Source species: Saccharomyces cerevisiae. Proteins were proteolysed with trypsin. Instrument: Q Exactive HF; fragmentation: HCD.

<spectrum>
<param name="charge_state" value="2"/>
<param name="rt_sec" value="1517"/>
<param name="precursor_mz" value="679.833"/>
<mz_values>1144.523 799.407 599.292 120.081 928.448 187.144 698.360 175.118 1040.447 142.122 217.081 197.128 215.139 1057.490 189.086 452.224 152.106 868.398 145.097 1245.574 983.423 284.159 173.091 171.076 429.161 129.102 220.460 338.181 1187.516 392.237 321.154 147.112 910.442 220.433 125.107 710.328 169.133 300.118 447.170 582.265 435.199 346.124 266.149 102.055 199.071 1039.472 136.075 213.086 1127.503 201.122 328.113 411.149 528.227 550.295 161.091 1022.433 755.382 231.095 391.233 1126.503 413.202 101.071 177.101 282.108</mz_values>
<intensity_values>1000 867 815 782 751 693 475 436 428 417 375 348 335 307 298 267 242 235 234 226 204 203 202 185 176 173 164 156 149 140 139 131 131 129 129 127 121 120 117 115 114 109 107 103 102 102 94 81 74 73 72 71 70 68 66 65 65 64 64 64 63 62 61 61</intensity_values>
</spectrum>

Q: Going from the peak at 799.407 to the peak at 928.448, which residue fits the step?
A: A residue mass of 129.043, that of glutamate (E), matches the observed gap of 129.041.

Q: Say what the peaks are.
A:
* 175.118 = y(1)
* 338.181 = y(2)
* 452.224 = y(3)
* 599.292 = y(4)
* 698.360 = y(5)
* 799.407 = y(6)
* 928.448 = y(7)
* 1057.490 = y(8)
* 1144.523 = y(9)
* 1245.574 = y(10)
* 215.139 = b(2)
* 321.154 = y(2)-NH3
* 435.199 = y(3)-NH3
* 582.265 = y(4)-NH3
* 910.442 = y(7)-H2O
* 1039.472 = y(8)-H2O
* 1126.503 = y(9)-H2O
* 1127.503 = y(9)-NH3
* 197.128 = b(2)-H2O
* 284.159 = b(3)-H2O
* 413.202 = b(4)-H2O
* 187.144 = a(2)
* 161.091 = internal TS-CO
* 171.076 = internal TS-H2O
* 189.086 = internal TS
* 199.071 = internal SE-H2O
* 201.122 = internal TV
* 213.086 = internal ET-H2O
* 217.081 = internal SE
* 231.095 = internal ET
* 328.113 = internal SEE-H2O
* 346.124 = internal SEE
* 447.170 = internal TSEE
* 102.055 = E immonium
* 120.081 = F immonium
* 136.075 = Y immonium

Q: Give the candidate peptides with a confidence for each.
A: LTSEETVFNYR [0.99]

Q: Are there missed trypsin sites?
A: Count: 0.